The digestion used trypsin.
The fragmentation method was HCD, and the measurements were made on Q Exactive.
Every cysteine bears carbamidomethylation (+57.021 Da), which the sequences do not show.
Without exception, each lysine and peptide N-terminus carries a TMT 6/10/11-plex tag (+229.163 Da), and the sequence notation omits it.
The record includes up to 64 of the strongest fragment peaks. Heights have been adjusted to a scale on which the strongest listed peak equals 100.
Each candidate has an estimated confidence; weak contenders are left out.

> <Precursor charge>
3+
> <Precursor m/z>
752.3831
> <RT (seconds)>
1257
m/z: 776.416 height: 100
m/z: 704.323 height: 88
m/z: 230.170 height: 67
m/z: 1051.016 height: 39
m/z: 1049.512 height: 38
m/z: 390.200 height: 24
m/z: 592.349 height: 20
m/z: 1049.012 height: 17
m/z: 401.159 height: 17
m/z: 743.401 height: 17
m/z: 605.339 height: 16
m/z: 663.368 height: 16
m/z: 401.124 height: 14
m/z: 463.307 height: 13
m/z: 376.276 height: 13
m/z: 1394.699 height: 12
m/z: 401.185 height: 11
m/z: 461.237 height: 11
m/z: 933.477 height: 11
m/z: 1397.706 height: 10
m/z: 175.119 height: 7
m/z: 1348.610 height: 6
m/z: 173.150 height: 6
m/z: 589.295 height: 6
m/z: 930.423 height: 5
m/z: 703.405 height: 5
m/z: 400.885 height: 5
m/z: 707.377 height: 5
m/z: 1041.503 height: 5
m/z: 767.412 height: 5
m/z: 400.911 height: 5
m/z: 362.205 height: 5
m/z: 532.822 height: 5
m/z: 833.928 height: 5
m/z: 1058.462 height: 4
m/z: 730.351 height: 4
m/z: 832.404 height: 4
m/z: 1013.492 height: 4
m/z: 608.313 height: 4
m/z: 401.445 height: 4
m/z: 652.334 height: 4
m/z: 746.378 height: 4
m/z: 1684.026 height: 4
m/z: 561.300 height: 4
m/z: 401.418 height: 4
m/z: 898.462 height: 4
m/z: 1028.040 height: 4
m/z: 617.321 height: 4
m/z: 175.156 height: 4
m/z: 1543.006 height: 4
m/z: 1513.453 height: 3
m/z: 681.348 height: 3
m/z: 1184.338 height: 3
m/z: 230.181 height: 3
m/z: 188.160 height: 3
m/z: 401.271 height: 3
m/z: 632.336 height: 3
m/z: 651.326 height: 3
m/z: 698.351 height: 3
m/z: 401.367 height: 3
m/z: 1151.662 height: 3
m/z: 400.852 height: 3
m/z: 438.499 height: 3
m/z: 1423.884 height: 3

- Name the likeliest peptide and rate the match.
  CAQDPESSSKDESK (confident)

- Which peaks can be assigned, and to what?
  776.416 is y10^2; 704.323 is b4; 230.170 is tag ion; 390.200 is b1; 592.349 is y3; 663.368 is y8^2; 463.307 is y2; 376.276 is y1; 461.237 is b2; 933.477 is y13^2; 589.295 is b3; 930.423 is b6; 707.377 is y4; 767.412 is y10-H2O^2; 362.205 is a1; 532.822 is y5^2; 833.928 is y11^2; 832.404 is b11^2; 746.378 is precursor-H2O^3; 561.300 is a3; 1151.662 is y6

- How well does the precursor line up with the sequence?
  Calculation gives m/z 752.3858, hence an error of -3.6 ppm.

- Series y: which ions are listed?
  y1, y2, y3, y4, y5, y6, y8, y10, y11 and y13.